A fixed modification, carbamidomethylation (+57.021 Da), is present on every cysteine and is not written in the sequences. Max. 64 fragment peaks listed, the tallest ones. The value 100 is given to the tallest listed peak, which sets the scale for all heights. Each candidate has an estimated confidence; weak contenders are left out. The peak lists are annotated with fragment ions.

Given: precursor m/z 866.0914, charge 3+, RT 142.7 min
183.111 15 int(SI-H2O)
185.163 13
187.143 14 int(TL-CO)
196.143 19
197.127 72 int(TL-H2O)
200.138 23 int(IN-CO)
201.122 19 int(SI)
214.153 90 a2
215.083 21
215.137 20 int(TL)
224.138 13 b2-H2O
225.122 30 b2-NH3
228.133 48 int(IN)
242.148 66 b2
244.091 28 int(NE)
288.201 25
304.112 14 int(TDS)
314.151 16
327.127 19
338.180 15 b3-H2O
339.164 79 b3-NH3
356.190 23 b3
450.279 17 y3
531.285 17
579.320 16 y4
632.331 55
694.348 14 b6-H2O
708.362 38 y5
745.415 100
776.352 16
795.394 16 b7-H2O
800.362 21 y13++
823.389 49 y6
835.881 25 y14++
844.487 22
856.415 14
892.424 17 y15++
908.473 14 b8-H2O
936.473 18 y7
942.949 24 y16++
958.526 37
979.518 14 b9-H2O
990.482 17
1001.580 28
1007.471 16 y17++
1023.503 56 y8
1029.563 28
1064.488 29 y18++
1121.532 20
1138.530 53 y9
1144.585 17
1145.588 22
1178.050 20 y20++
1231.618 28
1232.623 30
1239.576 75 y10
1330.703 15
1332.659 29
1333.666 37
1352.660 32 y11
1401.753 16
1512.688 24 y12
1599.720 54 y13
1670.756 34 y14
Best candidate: QINLNETLASCLTDSIDEEFRK
Confidence in the match: secure
Precursor error: +1.4 ppm
Backbone bonds with an ion: 18 of 21
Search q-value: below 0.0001
Taxon: Sparus aurata
Precursor neutral mass: 2595.252 Da

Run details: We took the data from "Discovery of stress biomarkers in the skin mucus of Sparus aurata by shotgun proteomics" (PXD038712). organism=Sparus aurata. Recorded for this sample: material: skin mucus; treatment: hypoxia. Digestion of the proteins employed trypsin. The instrument was Q Exactive.